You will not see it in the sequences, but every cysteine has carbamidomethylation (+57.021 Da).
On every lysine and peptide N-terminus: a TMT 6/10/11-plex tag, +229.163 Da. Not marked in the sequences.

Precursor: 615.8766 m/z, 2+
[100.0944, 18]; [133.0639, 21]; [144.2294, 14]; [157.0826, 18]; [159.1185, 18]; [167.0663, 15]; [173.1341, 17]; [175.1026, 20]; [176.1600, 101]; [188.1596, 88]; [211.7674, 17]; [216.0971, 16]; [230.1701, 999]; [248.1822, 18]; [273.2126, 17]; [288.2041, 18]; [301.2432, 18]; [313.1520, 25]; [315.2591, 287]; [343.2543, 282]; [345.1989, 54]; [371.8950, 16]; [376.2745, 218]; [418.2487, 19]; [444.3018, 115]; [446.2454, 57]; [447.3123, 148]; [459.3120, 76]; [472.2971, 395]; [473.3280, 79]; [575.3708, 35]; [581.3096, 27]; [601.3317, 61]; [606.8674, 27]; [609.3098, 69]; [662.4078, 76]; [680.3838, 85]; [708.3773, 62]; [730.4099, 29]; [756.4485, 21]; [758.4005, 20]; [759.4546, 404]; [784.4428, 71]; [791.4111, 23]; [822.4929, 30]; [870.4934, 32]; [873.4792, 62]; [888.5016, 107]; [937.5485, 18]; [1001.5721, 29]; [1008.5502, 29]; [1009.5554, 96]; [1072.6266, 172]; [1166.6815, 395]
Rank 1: IEPSQAK
Est. probability: 99%
Molecular formula: C49[13C]8H97N11[15N]2O16
Theoretical neutral mass: 1229.7385 Da
Intensity explained: 63%
Cleavages seen: 6 of 6
Organism: Homo sapiens
Explained peaks:
ion	m/z
internal SQ	216.10
cleaved tag	230.17
internal PSQ	313.15
a1	315.26
b1	343.25
y1	376.27
a2	444.30
y2	447.31
b2	472.30
y3	575.37
precursor-H2O^2	606.87
y4	662.41
a5	756.45
y5	759.45
b5	784.44
y6-H2O	870.49
y6	888.50

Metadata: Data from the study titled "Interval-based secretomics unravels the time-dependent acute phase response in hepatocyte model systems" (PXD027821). Source organism: Homo sapiens. Sample conditions: material: secretome (cell culture supernatant). Proteolysis: trypsin. The mass spectrometer used for acquisition was Q Exactive.